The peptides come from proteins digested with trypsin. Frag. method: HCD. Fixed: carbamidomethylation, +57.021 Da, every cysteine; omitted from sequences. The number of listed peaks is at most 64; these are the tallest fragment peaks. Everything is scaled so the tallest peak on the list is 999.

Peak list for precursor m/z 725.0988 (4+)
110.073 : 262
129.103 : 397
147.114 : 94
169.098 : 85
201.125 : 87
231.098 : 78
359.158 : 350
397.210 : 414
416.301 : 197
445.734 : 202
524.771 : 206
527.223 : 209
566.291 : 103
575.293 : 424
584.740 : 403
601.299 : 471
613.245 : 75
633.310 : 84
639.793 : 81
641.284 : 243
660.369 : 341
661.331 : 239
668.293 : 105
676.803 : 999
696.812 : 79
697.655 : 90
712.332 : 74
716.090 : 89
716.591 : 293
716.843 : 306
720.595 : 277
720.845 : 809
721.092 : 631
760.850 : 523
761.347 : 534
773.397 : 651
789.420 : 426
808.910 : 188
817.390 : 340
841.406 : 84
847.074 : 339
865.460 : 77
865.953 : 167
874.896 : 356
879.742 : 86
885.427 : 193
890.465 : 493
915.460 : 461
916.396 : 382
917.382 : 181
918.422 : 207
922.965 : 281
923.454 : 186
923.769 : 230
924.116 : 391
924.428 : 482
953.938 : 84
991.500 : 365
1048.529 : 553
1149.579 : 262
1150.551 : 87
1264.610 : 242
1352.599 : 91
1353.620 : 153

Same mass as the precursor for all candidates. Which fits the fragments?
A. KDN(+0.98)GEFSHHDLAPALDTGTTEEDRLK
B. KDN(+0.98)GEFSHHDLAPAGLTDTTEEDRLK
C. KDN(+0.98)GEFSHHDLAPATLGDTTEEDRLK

The answer is KDN(+0.98)GEFSHHDLAPALDTGTTEEDRLK, option A. b and y ions that find a matching peak: 31 for A, 24 for B and 24 for C.

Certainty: 0.99
Marked peaks: 147.114 [y1], 416.301 [y3], 660.369 [y5], 789.420 [y6], 890.465 [y7], 445.734 [y7²⁺], 991.500 [y8], 1048.529 [y9], 524.771 [y9²⁺], 1149.579 [y10], 575.293 [y10²⁺], 1264.610 [y11], 773.397 [y14²⁺], 808.910 [y15²⁺], 865.460 [y16²⁺], 922.965 [y17²⁺], 661.331 [y18³⁺], 847.074 [y23³⁺], 885.427 [y24³⁺], 923.769 [y25³⁺], 359.158 [b3], 916.396 [b8], 527.223 [b9²⁺], 584.740 [b10²⁺], 641.284 [b11²⁺], 1352.599 [b12], 676.803 [b12²⁺], 760.850 [b14²⁺], 817.390 [b15²⁺], 874.896 [b16²⁺], 953.938 [b18²⁺], 129.103 [y1-H2O], 566.291 [y10-H2O²⁺], 668.293 [b12-NH3²⁺], 720.595 [prec-H2O⁴⁺], 720.845 [prec-NH3⁴⁺], 169.098 [internal AP], 231.098 [internal TE], 397.210 [internal DLAP], 110.073 [imm. H], 721.092 [prec-NH3⁴⁺+i], 761.347 [b14²⁺+i]